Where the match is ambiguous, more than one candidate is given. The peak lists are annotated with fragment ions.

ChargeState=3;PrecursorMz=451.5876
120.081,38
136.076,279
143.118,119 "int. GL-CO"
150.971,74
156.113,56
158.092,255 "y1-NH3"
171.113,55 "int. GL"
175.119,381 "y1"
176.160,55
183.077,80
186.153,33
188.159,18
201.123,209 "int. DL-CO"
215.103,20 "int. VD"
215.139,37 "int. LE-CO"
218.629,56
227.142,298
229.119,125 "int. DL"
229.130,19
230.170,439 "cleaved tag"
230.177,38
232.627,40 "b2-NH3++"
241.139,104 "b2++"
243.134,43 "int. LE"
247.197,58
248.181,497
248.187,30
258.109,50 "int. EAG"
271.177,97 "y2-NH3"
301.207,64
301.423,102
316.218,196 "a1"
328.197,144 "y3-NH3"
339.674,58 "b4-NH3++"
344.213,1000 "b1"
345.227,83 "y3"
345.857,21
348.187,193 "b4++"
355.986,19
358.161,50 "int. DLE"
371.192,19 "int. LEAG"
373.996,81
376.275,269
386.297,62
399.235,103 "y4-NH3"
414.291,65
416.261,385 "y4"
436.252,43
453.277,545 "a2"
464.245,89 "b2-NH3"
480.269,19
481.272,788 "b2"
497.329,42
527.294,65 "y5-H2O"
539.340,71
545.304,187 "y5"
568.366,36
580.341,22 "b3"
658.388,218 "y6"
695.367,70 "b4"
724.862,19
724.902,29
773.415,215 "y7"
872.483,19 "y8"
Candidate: [+229.1629]-NHVDLEAGLR (confident, 99%)
Modified residues: a TMT 6/10/11-plex tag on the N-terminus
Calculated mass: 1351.7411 Da
Error: -0.1 ppm
Bond coverage: 8 of 9
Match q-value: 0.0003
From protein: Zinc finger CCHC domain-containing protein 14 (Zcchc14, Q8VIG0)
Observed mass: 1351.741 Da
Order not fixed by the main ion series: G8-L9

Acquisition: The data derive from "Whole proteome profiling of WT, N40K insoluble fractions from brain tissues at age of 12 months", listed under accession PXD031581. Source organism: Mus musculus. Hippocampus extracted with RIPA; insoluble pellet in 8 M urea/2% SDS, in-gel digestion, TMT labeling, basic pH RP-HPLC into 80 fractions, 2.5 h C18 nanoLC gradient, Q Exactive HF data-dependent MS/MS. Recorded for this sample: run type: fraction series; material: hippocampus; time: 12 months of age; extract: RIPA-insoluble fraction (8 M urea, 2% SDS); tmt mix: wild type and N40K transgenic; fraction: 32. Digestion: trypsin. How were the spectra acquired? On Q Exactive HF, using HCD.